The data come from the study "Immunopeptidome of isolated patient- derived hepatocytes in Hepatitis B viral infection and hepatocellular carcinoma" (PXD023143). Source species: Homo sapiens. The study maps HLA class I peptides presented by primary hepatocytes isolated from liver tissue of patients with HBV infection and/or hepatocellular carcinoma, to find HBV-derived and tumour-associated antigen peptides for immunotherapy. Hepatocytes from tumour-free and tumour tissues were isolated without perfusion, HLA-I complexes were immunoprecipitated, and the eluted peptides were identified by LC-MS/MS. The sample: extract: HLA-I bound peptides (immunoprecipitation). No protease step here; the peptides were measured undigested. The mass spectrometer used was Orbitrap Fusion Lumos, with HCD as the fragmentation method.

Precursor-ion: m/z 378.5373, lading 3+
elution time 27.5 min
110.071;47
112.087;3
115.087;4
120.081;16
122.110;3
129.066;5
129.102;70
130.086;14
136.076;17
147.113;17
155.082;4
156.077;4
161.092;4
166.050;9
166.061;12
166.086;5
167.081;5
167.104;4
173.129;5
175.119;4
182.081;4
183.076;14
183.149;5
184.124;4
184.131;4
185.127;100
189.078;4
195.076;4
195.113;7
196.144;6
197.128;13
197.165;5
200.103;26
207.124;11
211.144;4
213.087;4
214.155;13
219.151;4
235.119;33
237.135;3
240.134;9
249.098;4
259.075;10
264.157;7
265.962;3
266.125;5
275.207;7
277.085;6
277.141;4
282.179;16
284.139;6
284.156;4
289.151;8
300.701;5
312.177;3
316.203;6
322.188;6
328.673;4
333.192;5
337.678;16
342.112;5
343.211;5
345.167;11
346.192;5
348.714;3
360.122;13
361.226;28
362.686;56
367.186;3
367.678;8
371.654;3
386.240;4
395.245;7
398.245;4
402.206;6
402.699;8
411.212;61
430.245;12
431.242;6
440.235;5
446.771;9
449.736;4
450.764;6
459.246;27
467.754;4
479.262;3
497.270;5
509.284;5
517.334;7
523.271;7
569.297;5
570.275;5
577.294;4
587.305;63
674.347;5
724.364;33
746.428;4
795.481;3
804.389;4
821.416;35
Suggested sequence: AQIPHQHRF (0.99)
PTMs: none
Monoisotopic mass: 1132.5890 Da
Intensity explained: 37%
Cleavages seen: 7 of 8
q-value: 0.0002
From protein: Hepatocyte growth factor-like protein (MST1, P26927)
Residues: 309-317
Protein's organism: Homo sapiens
Observed mass: 1132.590 Da
Fragment ions:
587.305: y4
411.212: y6²⁺
362.686: y5²⁺
110.071: immonium H
821.416: y6
724.364: y5
459.246: y3
200.103: b2
120.081: immonium F
183.076: b2-NH3
402.699: y6-NH3²⁺
523.271: y8-NH3²⁺
322.188: y2
570.275: y4-NH3
569.297: y4-H2O
166.086: y1
804.389: y6-NH3
467.754: y7²⁺
112.087: immonium R-NH3